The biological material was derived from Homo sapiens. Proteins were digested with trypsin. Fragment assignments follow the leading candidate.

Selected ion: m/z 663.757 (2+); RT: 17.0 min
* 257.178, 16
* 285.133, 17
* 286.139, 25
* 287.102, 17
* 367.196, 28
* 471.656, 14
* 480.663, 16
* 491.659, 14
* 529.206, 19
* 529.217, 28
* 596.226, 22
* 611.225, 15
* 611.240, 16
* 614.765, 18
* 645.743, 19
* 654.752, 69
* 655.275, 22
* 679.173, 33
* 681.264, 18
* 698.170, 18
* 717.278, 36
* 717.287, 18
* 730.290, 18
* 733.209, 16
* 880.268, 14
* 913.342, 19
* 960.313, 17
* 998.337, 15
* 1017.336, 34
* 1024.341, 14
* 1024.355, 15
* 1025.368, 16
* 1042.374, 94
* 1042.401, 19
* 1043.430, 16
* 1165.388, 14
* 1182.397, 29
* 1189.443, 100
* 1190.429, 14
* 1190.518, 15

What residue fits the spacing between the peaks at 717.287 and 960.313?
Observed 243.026, residue mass 243.030, matched to tyrosine (Y) with phosphorylation.

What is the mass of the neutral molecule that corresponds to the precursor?
The neutral mass is 1325.499 Da, from (m/z − 1.00728) × 2.

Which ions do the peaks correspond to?
  285.133 b_2
  367.196 y_3
  471.656 b_7-H2O++
  480.663 b_7++
  529.206 b_4
  614.765 parent-H3PO4++
  654.752 parent-H2O++
  717.287 b_6
  913.342 y_7
  960.313 b_7
  1017.336 b_8
  1024.355 y_8-H2O
  1025.368 y_8-NH3
  1042.374 y_8
  1189.443 y_9

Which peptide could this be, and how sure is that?
HFEDTSY[Phospho]GYK (confident, 98%)

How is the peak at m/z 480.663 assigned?
You are looking at b_7++ at m/z 480.663, which corresponds to the first 7 residues (HFEDTSY), charge 2+.

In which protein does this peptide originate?
Sestrin-1 (SESN1, Q9Y6P5), residues 328 to 337.

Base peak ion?
You are looking at y_9 at m/z 1189.443, which corresponds to the last 9 residues (FEDTSYGYK), charge 1+.

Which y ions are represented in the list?
y3, y7, y8 and y9.